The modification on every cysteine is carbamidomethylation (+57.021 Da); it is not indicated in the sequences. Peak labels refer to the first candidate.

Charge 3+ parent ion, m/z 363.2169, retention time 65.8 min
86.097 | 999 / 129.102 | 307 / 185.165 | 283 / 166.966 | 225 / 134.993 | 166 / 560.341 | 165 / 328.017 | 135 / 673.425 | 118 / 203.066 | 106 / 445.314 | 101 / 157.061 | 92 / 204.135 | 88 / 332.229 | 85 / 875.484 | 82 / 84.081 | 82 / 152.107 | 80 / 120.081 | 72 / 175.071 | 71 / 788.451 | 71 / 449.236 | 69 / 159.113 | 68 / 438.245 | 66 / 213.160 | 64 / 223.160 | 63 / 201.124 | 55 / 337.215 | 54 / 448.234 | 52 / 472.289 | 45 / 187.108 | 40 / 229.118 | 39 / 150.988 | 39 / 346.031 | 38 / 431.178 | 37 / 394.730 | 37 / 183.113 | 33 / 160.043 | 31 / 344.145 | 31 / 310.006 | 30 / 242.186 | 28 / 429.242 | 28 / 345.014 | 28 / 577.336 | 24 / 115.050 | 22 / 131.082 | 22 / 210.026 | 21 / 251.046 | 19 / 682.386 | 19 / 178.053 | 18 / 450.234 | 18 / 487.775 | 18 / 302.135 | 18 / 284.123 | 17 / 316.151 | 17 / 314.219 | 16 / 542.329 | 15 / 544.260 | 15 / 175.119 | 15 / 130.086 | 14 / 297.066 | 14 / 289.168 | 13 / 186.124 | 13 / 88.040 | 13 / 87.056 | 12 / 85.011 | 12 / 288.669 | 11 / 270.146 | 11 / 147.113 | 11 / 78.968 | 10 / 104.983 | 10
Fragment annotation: 147.113 (y1), 204.135 (y2), 332.229 (y3), 445.314 (y4), 223.160 (y4^2), 560.341 (y5), 673.425 (y6), 337.215 (y6^2), 788.451 (y7), 394.730 (y7^2), 875.484 (y8), 438.245 (y8^2), 487.775 (y9^2), 213.160 (b2), 129.102 (y1-H2O), 130.086 (y1-NH3), 186.124 (y2-H2O), 187.108 (y2-NH3), 314.219 (y3-H2O), 542.329 (y5-H2O), 429.242 (y8-H2O^2), 185.165 (a2), 175.071 (int(SD-CO)), 201.124 (int(DL-CO)), 203.066 (int(SD)), 229.118 (int(DL)), 242.186 (int(LK)), 284.123 (int(VSD-H2O)), 302.135 (int(VSD)), 316.151 (int(SDL)), 344.145 (int(DLD)), 431.178 (int(SDLD)), 84.081 (imm. K-NH3), 86.097 (imm. L/I), 88.040 (imm. D)
Interpretation: IVSDLDLKGK - 0.99
PTMs: none; Mass error: +0.4 ppm; Matched intensity: 69%; Bond coverage: 9 of 9; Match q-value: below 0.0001; Precursor neutral mass: 1086.629 Da; Order not shown by the fragments: none

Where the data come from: Sampled organism(s): Staphylococcus aureus. Experimental condition: material: cytoplasmic proteins; method: label-free nanoLC-MS/MS. Proteins were proteolysed with trypsin.